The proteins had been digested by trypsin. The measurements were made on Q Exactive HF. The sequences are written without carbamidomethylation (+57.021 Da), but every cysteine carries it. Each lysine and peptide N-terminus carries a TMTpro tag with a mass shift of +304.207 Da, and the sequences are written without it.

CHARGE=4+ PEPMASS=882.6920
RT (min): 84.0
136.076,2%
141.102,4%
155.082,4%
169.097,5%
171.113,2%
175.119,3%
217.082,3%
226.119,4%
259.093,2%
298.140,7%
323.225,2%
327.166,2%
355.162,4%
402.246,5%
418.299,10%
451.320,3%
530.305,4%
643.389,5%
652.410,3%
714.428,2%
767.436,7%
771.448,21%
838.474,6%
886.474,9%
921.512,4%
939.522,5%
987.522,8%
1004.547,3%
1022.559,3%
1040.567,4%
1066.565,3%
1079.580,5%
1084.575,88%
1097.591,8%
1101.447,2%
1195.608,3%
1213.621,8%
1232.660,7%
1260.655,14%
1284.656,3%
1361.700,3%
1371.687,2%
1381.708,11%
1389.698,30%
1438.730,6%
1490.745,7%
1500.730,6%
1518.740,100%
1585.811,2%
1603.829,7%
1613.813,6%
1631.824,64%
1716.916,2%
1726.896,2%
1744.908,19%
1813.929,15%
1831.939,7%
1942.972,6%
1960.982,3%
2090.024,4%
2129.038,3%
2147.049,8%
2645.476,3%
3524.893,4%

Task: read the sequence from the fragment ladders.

The precursor is at m/z 882.6920, its charge is 4+, and its neutral mass is 3526.739 Da.

The y-ion series, read from the C-terminus, with a start of 19.018 (water plus a proton):
y1 175.119: +156.101 = R
y 402.246: +227.127 = a gap (could be A + R, or L/I + N, or Q + V, in either order)
y 530.305: +128.059 = Q
y 643.389: +113.084 = L/I
y 714.428: +71.039 = A
y 771.448: +57.020 = G
y 886.474: +115.026 = D
y 987.522: +101.048 = T
y 1084.575: +97.053 = P
y 1213.621: +129.046 = E
y 1284.656: +71.035 = A
y 1381.708: +97.052 = P
y 1438.730: +57.022 = G
From the final y ion to the whole peptide (MH+): 2089.02 = residues not identified by this step

b ions, from the N-terminus, starting at a proton (1.007):
b1 418.299: +417.292 = L/I with the terminal +304.21
b3 652.410: +234.111 = a gap (could be A + Y, or F + S, or H + P, in either order)
b4 767.436: +115.026 = perhaps D
b5 838.474: +71.038 = A
b6 939.522: +101.048 = T
b7 1040.567: +101.045 = T
b8 1097.591: +57.024 = G
b9 1260.655: +163.064 = Y
b10 1389.698: +129.043 = E
b11 1518.740: +129.042 = E
b12 1631.824: +113.084 = L/I
b13 1744.908: +113.084 = L/I
b14 1831.939: +87.031 = S
b15 1960.982: +129.043 = E
b16 2090.024: +129.042 = E
b17 2147.049: +57.025 = G

These singly charged ions give only part of the sequence: L(234.111 Da)(115.026 Da)ATTGYEELLSEEGPAEPTDGALQ(227.127 Da)R. L stands for leucine or isoleucine, which have the same mass.

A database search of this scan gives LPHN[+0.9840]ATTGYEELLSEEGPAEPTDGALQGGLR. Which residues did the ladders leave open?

- PH: calculated 234.112, observed 234.111
- N[+0.9840]: calculated 115.027, observed 115.026
- GGL: calculated 227.127, observed 227.127
Calculated mass 3526.739 Da; observed 3526.739 Da.

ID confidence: 99%
Annotation:
  175.119 y1 +R
  402.246 y4 +GGL
  530.305 y5 +Q
  643.389 y6 +L
  714.428 y7 +A
  771.448 y8 +G
  886.474 y9 +D
  987.522 y10 +T
  1084.575 y11 +P
  1213.621 y12 +E
  1284.656 y13 +A
  1381.708 y14 +P
  1438.730 y15 +G
  418.299 b1 +L
  652.410 b3 +PH
  767.436 b4 +N[+0.9840]
  838.474 b5 +A
  939.522 b6 +T
  1040.567 b7 +T
  1097.591 b8 +G
  1260.655 b9 +Y
  1389.698 b10 +E
  1518.740 b11 +E
  1631.824 b12 +L
  1744.908 b13 +L
  1831.939 b14 +S
  1960.982 b15 +E
  2090.024 b16 +E
  2147.049 b17 +G
  1066.565 y11-H2O
  1195.608 y12-H2O
  921.512 b6-H2O
  1022.559 b7-H2O
  1079.580 b8-H2O
  1371.687 b10-H2O
  1500.730 b11-H2O
  1613.813 b12-H2O
  1726.896 b13-H2O
  1813.929 b14-H2O
  1942.972 b15-H2O
  2129.038 b17-H2O
  1232.660 a9
  1361.700 a10
  1490.745 a11
  1603.829 a12
  1716.916 a13
  141.102 PA-CO internal
  155.082 GP internal
  169.097 PA internal
  171.113 GL internal
  217.082 SE internal
  226.119 GPA internal
  259.093 EE internal
  298.140 PAE internal
  355.162 EGPA internal
  136.076 immonium Y